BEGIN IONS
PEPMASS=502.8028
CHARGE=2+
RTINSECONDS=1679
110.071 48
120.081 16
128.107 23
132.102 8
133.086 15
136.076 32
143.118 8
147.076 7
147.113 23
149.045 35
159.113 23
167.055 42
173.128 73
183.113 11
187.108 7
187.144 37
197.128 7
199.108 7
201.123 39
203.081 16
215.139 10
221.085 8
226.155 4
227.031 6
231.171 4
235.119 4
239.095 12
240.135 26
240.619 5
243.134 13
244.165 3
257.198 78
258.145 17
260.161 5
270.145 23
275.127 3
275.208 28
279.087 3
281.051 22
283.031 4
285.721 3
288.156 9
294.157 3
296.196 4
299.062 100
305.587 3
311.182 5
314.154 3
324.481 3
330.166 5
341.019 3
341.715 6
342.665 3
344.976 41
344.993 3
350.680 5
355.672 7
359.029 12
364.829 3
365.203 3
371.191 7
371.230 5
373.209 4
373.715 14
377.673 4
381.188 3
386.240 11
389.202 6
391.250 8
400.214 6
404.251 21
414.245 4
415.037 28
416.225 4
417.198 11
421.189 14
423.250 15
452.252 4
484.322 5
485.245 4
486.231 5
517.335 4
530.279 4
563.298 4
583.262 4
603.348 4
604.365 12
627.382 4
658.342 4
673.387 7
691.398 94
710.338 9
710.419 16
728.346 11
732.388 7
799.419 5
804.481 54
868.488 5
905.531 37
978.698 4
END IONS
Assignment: VTISSIEKK, 0.99
Modified residues: none
Theoretical neutral mass: 1003.5914 Da
Error: -0.3 ppm
Explained intensity: 38%
Bonds covered: 8 of 8
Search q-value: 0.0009
Protein's organism: Homo sapiens
Ions assigned:
147.113 y1
275.208 y2
404.251 y3
517.335 y4
604.365 y5
691.398 y6
804.481 y7
905.531 y8
201.123 b2
257.198 y2-18
386.240 y3-18
673.387 y6-18
183.113 b2-18
296.196 b3-18
173.128 a2
270.145 internal-ISS-18
288.156 internal-ISS
330.166 internal-SIE
371.230 internal-IEK
389.202 internal-TISS
417.198 internal-SSIE

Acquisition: Sample from Homo sapiens. Conditions of this sample: material: lung tumor tissue; clinical group: non-small cell lung carcinoma; extract: MHC class I immunoprecipitation (W6/32), eluted peptides. No protease digestion was performed before the peptides were measured. Measured on orbitrap.